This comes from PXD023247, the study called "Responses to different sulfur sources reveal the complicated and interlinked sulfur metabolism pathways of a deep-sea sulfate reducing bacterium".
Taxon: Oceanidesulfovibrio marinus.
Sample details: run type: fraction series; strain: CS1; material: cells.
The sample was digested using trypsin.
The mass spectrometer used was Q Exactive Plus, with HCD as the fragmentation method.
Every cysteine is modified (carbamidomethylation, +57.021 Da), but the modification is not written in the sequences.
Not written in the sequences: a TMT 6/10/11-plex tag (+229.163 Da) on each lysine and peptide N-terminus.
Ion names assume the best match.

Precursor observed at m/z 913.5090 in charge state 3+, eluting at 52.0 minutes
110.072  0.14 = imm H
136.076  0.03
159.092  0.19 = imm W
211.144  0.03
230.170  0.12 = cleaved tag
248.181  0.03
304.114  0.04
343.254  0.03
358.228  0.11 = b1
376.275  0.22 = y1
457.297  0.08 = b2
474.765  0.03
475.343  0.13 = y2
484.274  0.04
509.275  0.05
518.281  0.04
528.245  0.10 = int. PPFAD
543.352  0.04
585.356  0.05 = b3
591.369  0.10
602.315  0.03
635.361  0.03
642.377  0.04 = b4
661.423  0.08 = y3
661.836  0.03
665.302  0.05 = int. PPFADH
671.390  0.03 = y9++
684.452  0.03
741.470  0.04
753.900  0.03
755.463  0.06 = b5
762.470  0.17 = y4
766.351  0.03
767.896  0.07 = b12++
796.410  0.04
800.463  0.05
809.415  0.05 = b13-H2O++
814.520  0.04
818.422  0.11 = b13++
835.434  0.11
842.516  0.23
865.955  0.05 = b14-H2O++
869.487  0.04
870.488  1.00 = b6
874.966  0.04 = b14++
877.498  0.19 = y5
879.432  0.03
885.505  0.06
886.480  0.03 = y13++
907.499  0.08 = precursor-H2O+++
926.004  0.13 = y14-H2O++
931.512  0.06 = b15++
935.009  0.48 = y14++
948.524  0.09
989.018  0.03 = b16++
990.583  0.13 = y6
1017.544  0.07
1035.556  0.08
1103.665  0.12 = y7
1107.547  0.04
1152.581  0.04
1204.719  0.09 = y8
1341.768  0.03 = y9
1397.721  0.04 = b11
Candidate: QVQGIDPPFADHTLIDTWVK (90%)
Modifications: only the fixed ones
Calculated mass: 2737.4845 Da
Mass error: +7.5 ppm
Cleavages seen: 16 of 19
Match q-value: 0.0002
Protein: Uncharacterized protein (DQK91_06495, A0A6P1ZLJ5)
Residues: 62-81
Organism: Oceanidesulfovibrio marinus
Measured neutral mass: 2737.505 Da